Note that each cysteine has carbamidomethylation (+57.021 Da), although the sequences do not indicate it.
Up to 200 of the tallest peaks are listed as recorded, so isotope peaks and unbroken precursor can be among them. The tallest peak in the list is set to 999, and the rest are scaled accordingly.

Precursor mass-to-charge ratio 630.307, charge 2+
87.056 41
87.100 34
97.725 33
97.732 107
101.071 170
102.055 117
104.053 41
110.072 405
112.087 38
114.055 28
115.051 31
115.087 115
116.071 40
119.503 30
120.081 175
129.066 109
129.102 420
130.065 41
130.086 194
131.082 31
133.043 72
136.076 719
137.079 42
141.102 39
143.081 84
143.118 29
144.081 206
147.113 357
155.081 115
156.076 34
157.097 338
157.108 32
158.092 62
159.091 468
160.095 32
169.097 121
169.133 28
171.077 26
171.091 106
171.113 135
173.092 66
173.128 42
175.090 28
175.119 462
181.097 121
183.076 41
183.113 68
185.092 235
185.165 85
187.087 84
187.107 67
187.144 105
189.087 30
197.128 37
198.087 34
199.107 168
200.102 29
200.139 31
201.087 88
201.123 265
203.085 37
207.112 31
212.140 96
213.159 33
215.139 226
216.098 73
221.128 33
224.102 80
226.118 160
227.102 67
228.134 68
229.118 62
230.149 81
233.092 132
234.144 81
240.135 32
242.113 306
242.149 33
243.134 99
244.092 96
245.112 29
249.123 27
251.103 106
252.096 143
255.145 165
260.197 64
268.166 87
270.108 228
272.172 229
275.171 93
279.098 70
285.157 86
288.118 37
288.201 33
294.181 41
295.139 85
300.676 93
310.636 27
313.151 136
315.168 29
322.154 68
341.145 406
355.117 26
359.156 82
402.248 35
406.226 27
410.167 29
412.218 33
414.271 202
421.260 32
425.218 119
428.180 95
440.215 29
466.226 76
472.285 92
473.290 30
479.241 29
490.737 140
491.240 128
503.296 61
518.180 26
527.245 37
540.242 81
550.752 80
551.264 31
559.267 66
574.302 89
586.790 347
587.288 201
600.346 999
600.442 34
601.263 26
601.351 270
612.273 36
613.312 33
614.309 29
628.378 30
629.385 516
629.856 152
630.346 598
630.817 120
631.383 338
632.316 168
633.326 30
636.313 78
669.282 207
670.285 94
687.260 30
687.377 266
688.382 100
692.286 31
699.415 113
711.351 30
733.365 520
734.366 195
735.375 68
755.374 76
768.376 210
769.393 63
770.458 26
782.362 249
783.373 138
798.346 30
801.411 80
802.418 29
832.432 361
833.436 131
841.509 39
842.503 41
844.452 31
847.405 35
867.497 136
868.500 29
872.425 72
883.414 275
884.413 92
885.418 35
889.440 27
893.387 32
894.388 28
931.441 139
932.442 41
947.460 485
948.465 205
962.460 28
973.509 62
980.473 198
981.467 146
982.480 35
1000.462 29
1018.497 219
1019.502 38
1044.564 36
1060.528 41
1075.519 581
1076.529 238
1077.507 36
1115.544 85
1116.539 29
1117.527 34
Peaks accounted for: 112.087: Imm-R-NH3; 133.043: Imm-C(cam); 157.097: a2; 157.108: y1-H2O; 158.092: y1-NH3; 175.119: y1; 185.092: b2; 224.102: b3-H2O; 226.118: PGA internal; 242.113: b3; 244.092: GAD internal; 255.145: y2-NH3; 272.172: y2; 285.157: a4; 295.139: b4-H2O; 313.151: b4; 341.145: PGAD internal; 410.167: b5-H2O; 428.180: b5; 440.215: PGADV internal; 472.285: y4; 473.290: y4 isotope; 527.245: b6; 586.790: y11++; 587.288: y11++ isotope; 632.316: y5; 733.365: y6; 734.366: y6 isotope; 735.375: y6 2nd isotope; 832.432: y7; 833.436: y7 isotope; 947.460: y8; 948.465: y8 isotope; 1018.497: y9; 1019.502: y9 isotope; 1075.519: y10; 1076.529: y10 isotope
Match: SPGADVTCSLPR
How sure: 99%
Other contenders: n/a
Modified residues: only the fixed ones
Molecular formula: C51H86N16O19S
Calculated mass: 1258.5976 Da
Share of listed intensity explained: 30%
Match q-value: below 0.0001
Source protein: Autophagy-related protein 2 homolog B (Atg2b, Q80XK6)
Protein's organism: Mus musculus
Neutral mass: 1258.599 Da
Order not fixed by the main ion series: S9-L10

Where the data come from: Derived from Mus musculus. Conditions of this sample: material: whole brain; genotype: wild type (Grb2 fl/fl control). The proteins had been digested by trypsin. The spectra come from Q Exactive Plus, and fragmentation was by HCD.